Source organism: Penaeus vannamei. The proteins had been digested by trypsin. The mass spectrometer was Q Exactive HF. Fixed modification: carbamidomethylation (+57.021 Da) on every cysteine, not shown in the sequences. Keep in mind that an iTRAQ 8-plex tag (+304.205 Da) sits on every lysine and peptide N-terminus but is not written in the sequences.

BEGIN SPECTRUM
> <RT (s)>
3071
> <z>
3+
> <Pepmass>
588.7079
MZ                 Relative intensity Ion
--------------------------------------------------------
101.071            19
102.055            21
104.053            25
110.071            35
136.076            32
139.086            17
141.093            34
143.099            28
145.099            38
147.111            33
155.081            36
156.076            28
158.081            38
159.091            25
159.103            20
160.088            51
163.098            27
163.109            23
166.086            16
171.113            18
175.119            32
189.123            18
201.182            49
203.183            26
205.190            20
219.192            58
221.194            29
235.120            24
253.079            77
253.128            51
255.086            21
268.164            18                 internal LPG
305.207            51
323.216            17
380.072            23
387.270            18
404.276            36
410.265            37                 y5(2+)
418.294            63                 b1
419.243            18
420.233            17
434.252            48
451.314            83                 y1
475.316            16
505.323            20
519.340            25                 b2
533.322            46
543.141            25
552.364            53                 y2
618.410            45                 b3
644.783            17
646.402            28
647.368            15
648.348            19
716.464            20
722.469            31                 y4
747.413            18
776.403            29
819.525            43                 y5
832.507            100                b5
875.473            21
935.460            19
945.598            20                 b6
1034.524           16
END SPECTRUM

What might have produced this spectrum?
LTVVDLPGLTK
Match confidence: 99%

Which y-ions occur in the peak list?
y1, y2, y4 and y5.

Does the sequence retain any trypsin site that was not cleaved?
Zero missed sites.

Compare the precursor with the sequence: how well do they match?
The error is 0.0 ppm relative to the theoretical m/z of 588.7079.